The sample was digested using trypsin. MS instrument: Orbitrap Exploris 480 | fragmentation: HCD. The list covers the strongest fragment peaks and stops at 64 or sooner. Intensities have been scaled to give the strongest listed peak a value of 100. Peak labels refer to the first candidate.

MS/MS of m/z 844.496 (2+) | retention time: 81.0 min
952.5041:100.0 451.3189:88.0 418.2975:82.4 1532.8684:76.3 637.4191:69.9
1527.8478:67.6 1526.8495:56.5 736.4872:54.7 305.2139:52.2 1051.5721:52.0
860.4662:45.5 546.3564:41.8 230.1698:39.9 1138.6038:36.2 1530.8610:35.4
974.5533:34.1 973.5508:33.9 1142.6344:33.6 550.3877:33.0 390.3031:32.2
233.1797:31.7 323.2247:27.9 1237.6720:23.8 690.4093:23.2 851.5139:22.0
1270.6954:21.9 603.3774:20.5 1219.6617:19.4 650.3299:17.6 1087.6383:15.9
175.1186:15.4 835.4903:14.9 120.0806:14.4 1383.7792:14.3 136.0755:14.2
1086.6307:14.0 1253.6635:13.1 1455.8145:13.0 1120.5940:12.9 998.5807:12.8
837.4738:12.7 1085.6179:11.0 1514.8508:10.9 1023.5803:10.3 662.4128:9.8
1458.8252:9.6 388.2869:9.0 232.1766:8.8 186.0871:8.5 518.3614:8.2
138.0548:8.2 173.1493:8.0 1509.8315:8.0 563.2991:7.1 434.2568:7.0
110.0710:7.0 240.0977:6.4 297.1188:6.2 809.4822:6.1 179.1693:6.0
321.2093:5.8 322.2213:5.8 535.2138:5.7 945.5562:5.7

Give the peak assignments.
- 451.3189: y1
- 550.3877: y2
- 637.4191: y3
- 736.4872: y4
- 851.5139: y5
- 998.5807: y6
- 1085.6179: y7
- 1142.6344: y8
- 1270.6954: y9
- 418.2975: b1
- 546.3564: b2
- 603.3774: b3
- 690.4093: b4
- 837.4738: b5
- 952.5041: b6
- 1051.5721: b7
- 1138.6038: b8
- 1237.6720: b9
- 1253.6635: y9-NH3
- 1120.5940: b8-H2O
- 1219.6617: b9-H2O
- 390.3031: a1
- 518.3614: a2
- 662.4128: a4
- 809.4822: a5
- 1023.5803: a7
- 835.4903: prec-H2O 2+
- 186.0871: int(QG)
- 120.0806: F immonium
- 305.2139: tag ion
- 1086.6307: y7 isotope
- 1087.6383: y7 2nd isotope

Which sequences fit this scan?
[+304.2071]-LQGSFDVSVK[+304.2071], confident, 99%

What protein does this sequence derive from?
Lipopolysaccharide-binding protein (LBP, P18428), residues 125 to 134.